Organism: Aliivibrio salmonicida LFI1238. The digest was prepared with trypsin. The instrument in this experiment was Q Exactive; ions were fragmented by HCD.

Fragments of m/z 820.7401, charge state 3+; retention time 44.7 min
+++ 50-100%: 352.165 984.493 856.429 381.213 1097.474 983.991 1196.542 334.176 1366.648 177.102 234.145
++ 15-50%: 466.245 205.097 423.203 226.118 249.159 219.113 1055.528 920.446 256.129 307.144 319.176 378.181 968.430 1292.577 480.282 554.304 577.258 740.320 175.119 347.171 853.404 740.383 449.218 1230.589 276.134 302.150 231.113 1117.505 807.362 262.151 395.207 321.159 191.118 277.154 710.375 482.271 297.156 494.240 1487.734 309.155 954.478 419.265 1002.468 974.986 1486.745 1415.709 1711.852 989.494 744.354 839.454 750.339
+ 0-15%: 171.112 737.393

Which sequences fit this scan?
{"GFFAAPGTPQAK[Carbamidomethyl]IDEYTEVFSK": 0.90}

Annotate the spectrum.
177.102: a_2+ | 205.097: b_2+ | 226.118: int APG | 234.145: y_2+ | 256.129: int PGT | 297.156: int PQA | 334.176: int VFS | 352.165: b_3+ | 381.213: y_3+ | 395.207: a_4+ | 423.203: b_4+ | 466.245: a_5+ | 480.282: y_4+ | 482.271: int PQAK[Carbamidomethyl] | 494.240: b_5+ | 710.375: y_6+ | 856.429: y_14++ | 974.986: y_17-H2O++ | 983.991: y_17++ | 984.493: y_17++ isotope | 1117.505: y_9+ | 1230.589: y_10+ | 1415.709: y_11+ | 1486.745: y_12+ | 1711.852: y_14+

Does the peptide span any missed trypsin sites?
Missed sites: 0.

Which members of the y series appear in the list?
y2, y3, y4, y6, y9, y10, y11, y12, y14 and y17.

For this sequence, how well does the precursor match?
The computed m/z is 820.7409; the error is therefore -1.0 ppm.